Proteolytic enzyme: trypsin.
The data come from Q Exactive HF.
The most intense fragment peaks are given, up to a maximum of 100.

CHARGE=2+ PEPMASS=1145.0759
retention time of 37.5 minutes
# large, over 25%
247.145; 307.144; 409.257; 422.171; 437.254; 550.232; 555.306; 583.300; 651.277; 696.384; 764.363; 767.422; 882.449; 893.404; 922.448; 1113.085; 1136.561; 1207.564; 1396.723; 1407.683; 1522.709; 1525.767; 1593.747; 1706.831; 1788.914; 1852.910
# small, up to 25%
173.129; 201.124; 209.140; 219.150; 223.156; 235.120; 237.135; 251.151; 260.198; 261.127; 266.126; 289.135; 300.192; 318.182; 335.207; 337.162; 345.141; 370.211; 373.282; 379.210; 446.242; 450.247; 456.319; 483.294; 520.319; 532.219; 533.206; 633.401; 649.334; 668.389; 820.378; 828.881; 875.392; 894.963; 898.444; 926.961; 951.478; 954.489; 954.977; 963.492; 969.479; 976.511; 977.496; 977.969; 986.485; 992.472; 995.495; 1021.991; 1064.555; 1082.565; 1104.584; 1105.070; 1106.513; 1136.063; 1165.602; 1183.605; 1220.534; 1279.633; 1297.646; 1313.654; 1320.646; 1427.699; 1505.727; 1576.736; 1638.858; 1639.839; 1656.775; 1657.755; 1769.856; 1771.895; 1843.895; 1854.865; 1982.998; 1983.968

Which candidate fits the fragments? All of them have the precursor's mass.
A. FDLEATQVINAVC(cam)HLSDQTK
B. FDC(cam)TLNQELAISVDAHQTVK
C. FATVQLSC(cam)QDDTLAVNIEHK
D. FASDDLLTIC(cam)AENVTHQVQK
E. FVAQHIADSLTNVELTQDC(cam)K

Answer: E, FVAQHIADSLTNVELTQDC(cam)K. Matching the b and y ions to the spectrum gives 0 for A, 0 for B, 0 for C, 4 for D and 34 for E.

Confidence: almost certain
Peak labels:
173.129,internal-SL-CO
201.124,internal-SL
219.150,a2
223.156,internal-HI-CO
247.145,b2
251.151,internal-HI
266.126,internal-QH
289.135,y2-H2O
307.144,y2
318.182,b3
337.162,internal-AQH
345.141,internal-TQD
379.210,internal-QHI
422.171,y3
446.242,b4
450.247,internal-AQHI
532.219,y4-H2O
533.206,y4-NH3
550.232,y4
555.306,a5
583.300,b5
649.334,b12(2+)
651.277,y5
668.389,a6
696.384,b6
764.363,y6
767.422,b7
875.392,y7-H2O
882.449,b8
893.404,y7
922.448,y16(2+)
951.478,b9-H2O
969.479,b9
977.969,y17-NH3(2+)
986.485,y17(2+)
992.472,y8
1021.991,y18(2+)
1064.555,b10-H2O
1082.565,b10
1106.513,y9
1136.063,prec-H2O(2+)
1136.561,prec-NH3(2+)
1165.602,b11-H2O
1183.605,b11
1207.564,y10
1297.646,b12
1320.646,y11
1396.723,b13
1407.683,y12
1522.709,y13
1525.767,b14
1593.747,y14
1638.858,b15
1706.831,y15
1843.895,y16
1982.998,b18